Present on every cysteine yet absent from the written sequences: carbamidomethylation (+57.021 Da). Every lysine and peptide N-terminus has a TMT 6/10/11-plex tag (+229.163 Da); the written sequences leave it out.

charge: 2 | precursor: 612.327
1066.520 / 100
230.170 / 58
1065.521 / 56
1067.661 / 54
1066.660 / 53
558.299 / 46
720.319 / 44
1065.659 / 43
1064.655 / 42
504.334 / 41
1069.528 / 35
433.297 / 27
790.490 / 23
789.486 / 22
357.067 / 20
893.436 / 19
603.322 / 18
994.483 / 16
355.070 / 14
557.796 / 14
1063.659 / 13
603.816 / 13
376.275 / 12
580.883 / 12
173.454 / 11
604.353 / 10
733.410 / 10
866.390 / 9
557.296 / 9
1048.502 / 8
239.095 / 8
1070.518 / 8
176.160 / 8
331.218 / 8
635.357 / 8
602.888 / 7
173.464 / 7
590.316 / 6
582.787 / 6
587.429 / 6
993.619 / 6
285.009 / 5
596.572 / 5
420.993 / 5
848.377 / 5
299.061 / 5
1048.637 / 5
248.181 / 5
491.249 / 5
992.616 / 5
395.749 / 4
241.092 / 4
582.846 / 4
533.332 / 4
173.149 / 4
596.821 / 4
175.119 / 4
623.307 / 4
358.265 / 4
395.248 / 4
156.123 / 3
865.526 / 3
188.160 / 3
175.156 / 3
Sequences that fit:
1. TCGGDQK (fairly confident)
Mods: only the fixed ones
Elemental formula: C44[13C]8H88N12[15N]2O17S
Calculated mass: 1222.6382 Da
Bonds covered: 4 of 6
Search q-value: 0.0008
Source protein: Phosphorylase b kinase regulatory subunit beta (PHKB, Q93100)
Precursor neutral mass: 1222.639 Da
Stretches of unproven order: G3-D5
Explained peaks: tag ion 230.170; b5 720.319; y2 504.334; y6 893.436; prec-H2O++ 603.322; prec-NH3++ 603.816; y1 376.275; y5 733.410; b1 331.218; b6 848.377; b2 491.249; y1-H2O 358.265

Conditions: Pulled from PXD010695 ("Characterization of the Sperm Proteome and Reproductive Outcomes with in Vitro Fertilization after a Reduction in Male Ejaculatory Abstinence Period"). Taxon: Homo sapiens. Conditions of this sample: material: sperm from semen; clinical group: normal. Protease used: trypsin. Instrument: Orbitrap Fusion (fragmentation by HCD).